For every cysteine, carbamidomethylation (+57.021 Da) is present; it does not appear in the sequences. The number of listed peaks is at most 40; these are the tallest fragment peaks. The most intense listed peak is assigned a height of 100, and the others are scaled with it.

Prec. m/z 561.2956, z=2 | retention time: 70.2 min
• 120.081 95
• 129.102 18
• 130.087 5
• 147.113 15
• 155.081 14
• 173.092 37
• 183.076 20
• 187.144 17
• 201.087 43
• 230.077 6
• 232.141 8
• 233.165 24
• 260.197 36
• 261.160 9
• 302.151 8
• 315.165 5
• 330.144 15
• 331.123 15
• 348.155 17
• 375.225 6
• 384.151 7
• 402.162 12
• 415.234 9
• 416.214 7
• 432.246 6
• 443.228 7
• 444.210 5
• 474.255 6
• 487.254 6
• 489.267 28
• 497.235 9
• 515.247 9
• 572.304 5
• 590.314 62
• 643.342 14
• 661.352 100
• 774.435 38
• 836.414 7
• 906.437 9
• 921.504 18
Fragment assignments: 120.08 is immonium F; 129.10 is y1-18; 130.09 is y1-17; 147.11 is y1; 173.09 is a2; 183.08 is b2-18; 201.09 is b2; 230.08 is internal GGD; 233.17 is internal FL-28; 260.20 is y2; 261.16 is internal FL; 330.14 is b3-18; 331.12 is internal TGGD; 348.16 is b3; 375.23 is y3; 432.25 is y4; 443.23 is b4-18; 489.27 is y5; 572.30 is y6-18; 590.31 is y6; 643.34 is y7-18; 661.35 is y7; 774.44 is y8; 921.50 is y9
Putative IDs:
#1 EAFLATGGDLK 0.99
Modifications: none
Elemental formula: C50H80N12O17
Calculated monoisotopic mass: 1120.5764 Da
Bonds covered: 9 of 10
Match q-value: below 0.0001
Protein match: Fructose-1,6-bisphosphate aldolase, class II (fba, A0ABN0BAG8)
Position in protein: 221-231
Protein's organism: Helicobacter cinaedi
Stretches of unproven order: E1-A2

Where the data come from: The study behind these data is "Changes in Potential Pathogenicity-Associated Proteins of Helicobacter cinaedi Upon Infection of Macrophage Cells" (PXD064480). The sample is from Helicobacter cinaedi CCUG 18818 = ATCC BAA-847. The sample: strain: ATCC BAA-847. Digestion enzyme: trypsin. Recorded on Q Exactive HF.